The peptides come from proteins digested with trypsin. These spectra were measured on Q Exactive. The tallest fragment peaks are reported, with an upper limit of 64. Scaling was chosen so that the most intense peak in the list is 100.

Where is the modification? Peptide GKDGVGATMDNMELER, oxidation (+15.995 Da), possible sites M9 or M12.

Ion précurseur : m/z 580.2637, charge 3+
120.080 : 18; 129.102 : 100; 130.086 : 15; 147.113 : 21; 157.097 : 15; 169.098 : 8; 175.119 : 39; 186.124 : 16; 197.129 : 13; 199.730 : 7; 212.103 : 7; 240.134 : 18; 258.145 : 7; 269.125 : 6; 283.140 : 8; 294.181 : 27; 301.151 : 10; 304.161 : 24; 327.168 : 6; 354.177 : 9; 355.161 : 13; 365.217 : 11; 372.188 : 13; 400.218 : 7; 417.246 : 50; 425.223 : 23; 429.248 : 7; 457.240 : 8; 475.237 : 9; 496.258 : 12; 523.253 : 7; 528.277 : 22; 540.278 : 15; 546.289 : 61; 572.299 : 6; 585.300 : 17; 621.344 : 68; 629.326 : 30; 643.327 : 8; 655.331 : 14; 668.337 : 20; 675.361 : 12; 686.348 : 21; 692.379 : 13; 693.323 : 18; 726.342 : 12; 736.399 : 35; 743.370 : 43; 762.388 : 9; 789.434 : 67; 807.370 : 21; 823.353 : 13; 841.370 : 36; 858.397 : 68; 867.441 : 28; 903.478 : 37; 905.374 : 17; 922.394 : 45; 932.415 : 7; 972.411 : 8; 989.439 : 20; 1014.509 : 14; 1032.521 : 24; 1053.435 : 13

y5+ at 693.323, y6+ at 807.370 and y7+ at 922.394: consistent with M12, not with M9. GKDGVGATMDNM[Oxidation]ELER, with M12 as the site.

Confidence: 99%
Fragment matches:
| m/z | ion |
|---|---|
| 858.397 | y7-CH4SO+ |
| 546.289 | y4+ |
| 417.246 | y3+ |
| 922.394 | y7+ |
| 743.370 | y6-CH4SO+ |
| 175.119 | y1+ |
| 629.326 | y5-CH4SO+ |
| 304.161 | y2+ |
| 528.277 | y4-H2O+ |
| 686.348 | b8+ |
| 807.370 | y6+ |
| 668.337 | b8-H2O+ |
| 989.439 | y8-CH4SO+ |
| 693.323 | y5+ |
| 905.374 | y7-NH3+ |
| 585.300 | b7+ |
| 186.124 | b2+ |
| 1053.435 | y8+ |
| 301.151 | b3+ |
| 283.140 | b3-H2O+ |
| 457.240 | b5+ |
| 169.098 | b2-NH3+ |
| 429.248 | a5+ |
| 400.218 | y3-NH3+ |
| 932.415 | b10+ |
Looks chimeric with: KENPAPVMFK, 2+, precursor 580.81. Ions: y1+ 147.113, b2+ 258.145, y2+ 294.181, b3+ 372.188, y3+ 425.223, b5+ 540.278, y5+ 621.344, y6+ 692.379, b7+ 736.399, y7+ 789.434, b8+ 867.441, y8+ 903.478, b9+ 1014.509, y9+ 1032.521